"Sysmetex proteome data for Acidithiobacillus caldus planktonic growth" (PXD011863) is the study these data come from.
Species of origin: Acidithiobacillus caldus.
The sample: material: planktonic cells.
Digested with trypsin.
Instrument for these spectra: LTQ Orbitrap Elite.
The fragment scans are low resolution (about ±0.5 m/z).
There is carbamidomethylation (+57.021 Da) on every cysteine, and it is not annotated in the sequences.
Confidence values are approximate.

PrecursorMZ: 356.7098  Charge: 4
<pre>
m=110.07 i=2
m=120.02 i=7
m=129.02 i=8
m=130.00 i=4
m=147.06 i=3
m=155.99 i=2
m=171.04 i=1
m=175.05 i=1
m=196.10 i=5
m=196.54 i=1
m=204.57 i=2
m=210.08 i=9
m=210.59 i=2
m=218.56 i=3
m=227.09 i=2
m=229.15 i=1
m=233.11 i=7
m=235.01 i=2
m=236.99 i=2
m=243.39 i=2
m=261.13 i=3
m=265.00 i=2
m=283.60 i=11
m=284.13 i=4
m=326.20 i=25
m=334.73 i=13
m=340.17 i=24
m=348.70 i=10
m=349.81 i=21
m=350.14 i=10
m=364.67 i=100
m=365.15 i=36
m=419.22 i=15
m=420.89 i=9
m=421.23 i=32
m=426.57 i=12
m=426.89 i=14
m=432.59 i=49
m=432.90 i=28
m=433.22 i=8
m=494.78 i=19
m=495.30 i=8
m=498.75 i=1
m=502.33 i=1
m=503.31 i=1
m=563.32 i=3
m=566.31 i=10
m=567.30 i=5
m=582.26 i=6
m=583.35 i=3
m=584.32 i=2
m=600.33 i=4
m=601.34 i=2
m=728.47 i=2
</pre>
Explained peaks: 147.06: y1 +K, 364.67: y6 2+, 421.23: y7 2+ +I, 494.78: y8 2+ +F, 563.32: y9 2+ +H, 432.59: y11 3+ +GI, 348.70: b6 2+, 129.02: y1-H2O, 419.22: b4-NH3, 340.17: b6-NH3 2+ or b6-H2O 2+, 426.89: b11 3+ or y11-H2O 3+, 110.07: imm H, 120.02: imm F
Ranked matches: {"KGIHFIPQRAEK": "99%"}
Formula: C65H106N20O16; Precursor mass error: +0.4 ppm; Bond coverage: 6 of 11; Protein match: Sulfide-quinone reductase (BAE27_14210, A0A1E7YUC4); Taxon: Acidithiobacillus caldus; Observed mass: 1422.810 Da; Order not fixed by the main ion series: G2-I3, P7-E11